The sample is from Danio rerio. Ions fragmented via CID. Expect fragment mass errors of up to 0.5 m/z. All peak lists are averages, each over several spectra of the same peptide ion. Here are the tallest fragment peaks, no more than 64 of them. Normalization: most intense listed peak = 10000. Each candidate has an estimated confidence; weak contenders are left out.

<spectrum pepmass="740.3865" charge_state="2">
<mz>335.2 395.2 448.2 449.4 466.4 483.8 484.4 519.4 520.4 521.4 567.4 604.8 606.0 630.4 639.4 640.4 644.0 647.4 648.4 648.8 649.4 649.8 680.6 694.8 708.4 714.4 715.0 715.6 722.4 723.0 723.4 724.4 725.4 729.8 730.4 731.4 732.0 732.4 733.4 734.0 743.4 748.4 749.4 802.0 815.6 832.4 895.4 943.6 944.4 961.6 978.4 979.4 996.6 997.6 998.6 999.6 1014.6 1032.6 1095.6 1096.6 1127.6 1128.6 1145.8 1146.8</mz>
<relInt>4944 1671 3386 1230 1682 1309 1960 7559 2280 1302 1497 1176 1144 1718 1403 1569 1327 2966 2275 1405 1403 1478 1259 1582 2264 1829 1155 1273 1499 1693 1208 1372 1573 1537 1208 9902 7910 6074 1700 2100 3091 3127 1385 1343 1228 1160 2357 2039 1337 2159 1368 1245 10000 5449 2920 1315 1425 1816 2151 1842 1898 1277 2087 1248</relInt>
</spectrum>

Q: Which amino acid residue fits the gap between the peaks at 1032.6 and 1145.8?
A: Here the gap is 113.2, a match for leucine or isoleucine (L/I) with its residue mass of 113.1.

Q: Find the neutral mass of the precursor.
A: Using (m/z − 1.00728) × 2, the mass is 1478.758 Da.

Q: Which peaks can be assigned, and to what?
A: {"y(2)": 335.2, "y(3)": 448.2, "y(4)": 519.4, "y(5)": 647.4, "y(6)": 748.4, "y(7)": 895.4, "y(8)": 996.6, "y(9)": 1095.6, "b(5)": 484.4, "b(9)": 961.6, "b(10)": 1032.6, "b(11)": 1145.8, "y(5)-NH3": 630.4, "y(6)-H2O": 730.4, "b(5)-H2O": 466.4, "b(6)-H2O": 567.4, "b(7)-H2O": 714.4, "b(9)-H2O": 943.6, "b(10)-H2O": 1014.6, "b(11)-H2O": 1127.6, "precursor-H2O 2+": 731.4, "y(3) 13C": 449.4, "y(4) 13C": 520.4, "y(6) 13C": 749.4, "b(9)-H2O 13C": 944.4, "y(8) 13C": 997.6, "y(9) 13C": 1096.6, "b(11)-H2O 13C": 1128.6, "b(11) 13C": 1146.8}

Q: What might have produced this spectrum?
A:
  LASLVTM[Oxidation]TQALC[Carbamidomethyl]R | almost certain

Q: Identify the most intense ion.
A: Assignment for m/z 996.6: y(8), i.e. the last 8 residues (TMTQALCR), charge 1+.

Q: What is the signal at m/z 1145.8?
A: The m/z 1145.8 peak is b(11), meaning the first 11 residues (LASLVTMTQAL), charge 1+.

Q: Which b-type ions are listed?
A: b5, b9, b10 and b11.